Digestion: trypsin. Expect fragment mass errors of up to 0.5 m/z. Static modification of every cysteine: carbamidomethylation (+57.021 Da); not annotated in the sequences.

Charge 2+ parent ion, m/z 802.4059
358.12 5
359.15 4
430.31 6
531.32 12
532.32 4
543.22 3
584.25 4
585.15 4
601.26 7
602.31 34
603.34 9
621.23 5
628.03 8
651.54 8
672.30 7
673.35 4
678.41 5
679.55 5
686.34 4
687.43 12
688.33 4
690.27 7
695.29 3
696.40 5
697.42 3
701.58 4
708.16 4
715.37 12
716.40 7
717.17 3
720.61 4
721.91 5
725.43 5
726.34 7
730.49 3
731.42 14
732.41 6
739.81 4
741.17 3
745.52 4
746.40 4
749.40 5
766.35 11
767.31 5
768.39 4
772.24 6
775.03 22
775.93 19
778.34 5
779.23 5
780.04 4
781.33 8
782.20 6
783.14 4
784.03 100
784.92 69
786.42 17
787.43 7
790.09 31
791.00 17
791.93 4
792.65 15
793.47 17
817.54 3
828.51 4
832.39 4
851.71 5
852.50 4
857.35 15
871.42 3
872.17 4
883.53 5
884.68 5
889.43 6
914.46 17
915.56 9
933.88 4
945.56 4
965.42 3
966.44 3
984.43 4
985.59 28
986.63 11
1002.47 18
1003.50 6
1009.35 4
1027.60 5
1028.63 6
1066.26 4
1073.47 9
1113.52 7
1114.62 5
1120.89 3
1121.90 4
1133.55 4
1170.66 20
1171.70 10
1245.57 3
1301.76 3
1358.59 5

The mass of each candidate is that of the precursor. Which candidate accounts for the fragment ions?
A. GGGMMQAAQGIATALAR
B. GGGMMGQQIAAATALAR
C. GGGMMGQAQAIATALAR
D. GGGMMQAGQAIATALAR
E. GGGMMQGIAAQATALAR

Answer: C, GGGMMGQAQAIATALAR.

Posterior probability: 99%
Peak labels: 430.31 is y4; 531.32 is y5; 602.31 is y6; 715.37 is y7; 786.42 is y8; 914.46 is y9; 985.59 is y10; 1170.66 is y12; 1301.76 is y13; 651.54 is y13^2+; 690.27 is b8; 889.43 is b10; 1002.47 is b11; 1073.47 is b12; 1245.57 is b14; 1358.59 is b15; 601.26 is b7-18; 672.30 is b8-18; 871.42 is b10-18; 984.43 is b11-18; 793.47 is prec-18^2+; 532.32 is y5 iso1; 603.34 is y6 iso1; 787.43 is y8 iso1; 915.56 is y9 iso1; 986.63 is y10 iso1; 1003.50 is b11 iso1; 1171.70 is y12 iso1